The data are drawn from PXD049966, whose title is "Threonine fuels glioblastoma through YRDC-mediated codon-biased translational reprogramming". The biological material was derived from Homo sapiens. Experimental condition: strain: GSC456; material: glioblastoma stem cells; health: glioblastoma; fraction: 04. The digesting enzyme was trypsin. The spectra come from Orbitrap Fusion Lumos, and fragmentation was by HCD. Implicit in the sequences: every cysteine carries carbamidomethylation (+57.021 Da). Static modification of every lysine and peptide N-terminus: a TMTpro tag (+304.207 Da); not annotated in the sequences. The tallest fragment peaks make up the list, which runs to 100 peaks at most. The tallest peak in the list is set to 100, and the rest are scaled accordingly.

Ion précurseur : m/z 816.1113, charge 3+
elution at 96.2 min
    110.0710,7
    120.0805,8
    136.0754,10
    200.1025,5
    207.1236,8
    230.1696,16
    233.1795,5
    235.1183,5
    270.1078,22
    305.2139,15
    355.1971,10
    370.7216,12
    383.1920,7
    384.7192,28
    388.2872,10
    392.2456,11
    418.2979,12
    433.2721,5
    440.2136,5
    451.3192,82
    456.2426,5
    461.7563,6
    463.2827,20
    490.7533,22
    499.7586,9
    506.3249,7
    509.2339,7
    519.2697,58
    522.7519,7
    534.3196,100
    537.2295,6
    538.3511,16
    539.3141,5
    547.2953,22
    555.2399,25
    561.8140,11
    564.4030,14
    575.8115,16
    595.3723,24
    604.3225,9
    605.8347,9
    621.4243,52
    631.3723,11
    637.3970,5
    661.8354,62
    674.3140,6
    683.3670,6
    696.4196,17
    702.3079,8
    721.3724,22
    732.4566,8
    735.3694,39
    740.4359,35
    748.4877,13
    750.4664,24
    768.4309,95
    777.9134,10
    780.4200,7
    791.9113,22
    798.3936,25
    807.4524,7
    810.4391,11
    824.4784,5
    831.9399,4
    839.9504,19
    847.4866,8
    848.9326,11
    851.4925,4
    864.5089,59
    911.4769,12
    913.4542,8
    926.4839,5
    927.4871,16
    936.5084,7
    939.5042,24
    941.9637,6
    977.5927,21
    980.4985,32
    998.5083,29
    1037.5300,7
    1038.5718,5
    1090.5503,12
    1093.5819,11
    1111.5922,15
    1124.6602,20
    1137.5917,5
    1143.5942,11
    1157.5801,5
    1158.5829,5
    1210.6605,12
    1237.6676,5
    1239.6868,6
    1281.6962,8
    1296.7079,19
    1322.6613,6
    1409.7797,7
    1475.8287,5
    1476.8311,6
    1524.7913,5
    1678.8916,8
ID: SAAPHPGDIGDFINEGLK - 0.99
Mods: only the fixed ones | Elemental formula: C97[13C]14H174N24[15N]4O33 | Calculated monoisotopic mass: 2445.3149 Da | Cleavages seen: 16 of 17 | Taxon: Homo sapiens | Measured neutral mass: 2445.312 Da | Order not fixed by the main ion series: P6-G7
Ion assignments: 110.0710 imm. H; 120.0805 imm. F; 207.1236 PH-CO internal; 235.1183 PH internal; 270.1078 PGD internal; 305.2139 cleaved tag; 383.1920 PGDI internal; 384.7192 b5^2; 392.2456 b1; 440.2136 PGDIG internal; 451.3192 y1; 461.7563 b7^2; 463.2827 b2; 506.3249 a3; 519.2697 b8^2; 534.3196 b3; 555.2399 PGDIGD internal; 564.4030 y2; 575.8115 b9^2; 604.3225 b10^2; 621.4243 y3; 631.3723 b4; 661.8354 b11^2; 732.4566 y4-H2O; 735.3694 b12^2; 740.4359 a5; 750.4664 y4; 768.4309 b5; 791.9113 b13^2; 810.4391 parent-NH3^3; 839.9504 y13^2; 848.9326 b14^2; 864.5089 y5; 913.4542 b15^2; 941.9637 b16^2; 977.5927 y6; 998.5083 b17^2; 1037.5300 b8; 1124.6602 y7; 1239.6868 y8; 1296.7079 y9; 1322.6613 b11; 1678.8916 y13
Likely co-fragmented peptide: QSYDISIVAQVDQTGSK/3 at m/z 816.45, with 538.3511 y2; 595.3723 y3; 683.3670 b3; 696.4196 y4; 798.3936 b4; 824.4784 y5; 911.4769 b5; 939.5042 y6; 1038.5718 y7; 1111.5922 b7; 1210.6605 b8; 1237.6676 y9; 1281.6962 b9